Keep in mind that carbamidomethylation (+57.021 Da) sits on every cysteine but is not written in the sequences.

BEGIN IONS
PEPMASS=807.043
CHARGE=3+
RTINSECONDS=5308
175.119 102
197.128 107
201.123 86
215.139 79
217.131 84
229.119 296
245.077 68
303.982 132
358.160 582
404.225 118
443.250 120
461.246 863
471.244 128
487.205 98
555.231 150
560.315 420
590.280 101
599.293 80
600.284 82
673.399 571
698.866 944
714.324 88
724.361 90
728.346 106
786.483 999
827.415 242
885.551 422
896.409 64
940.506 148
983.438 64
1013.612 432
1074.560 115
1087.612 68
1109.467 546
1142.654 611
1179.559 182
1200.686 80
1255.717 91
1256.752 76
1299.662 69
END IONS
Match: HSTGIDIGDSLTIPDEFTEDEK [0.60]; else none of these [0.40]
Neutral mass: 2418.107 Da
Fragment assignments: 1109.47 y9; 555.23 y9++; 724.36 b7; 896.41 b9; 983.44 b10; 599.29 b12++; 1179.56 b12-H2O; 590.28 b12-H2O++
Further peaks fit a co-eluting peptide: LDEIEQVILVGGATR, 2+, precursor 806.95. Ions: 175.12 y1; 229.12 b2; 358.16 b3; 404.23 y4; 461.25 y5; 471.24 b4; 560.32 y6; 600.28 b5; 673.40 y7; 728.35 b6; 786.48 y8; 827.42 b7; 885.55 y9; 1013.61 y10; 1142.65 y11

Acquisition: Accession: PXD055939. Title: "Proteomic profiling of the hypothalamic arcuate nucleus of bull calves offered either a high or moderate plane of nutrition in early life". Organism of origin: Bos taurus. Conditions of this sample: material: hypothalamic arcuate nucleus. The digest was prepared with trypsin. The fragmentation method was HCD, and the measurements were made on Q Exactive HF.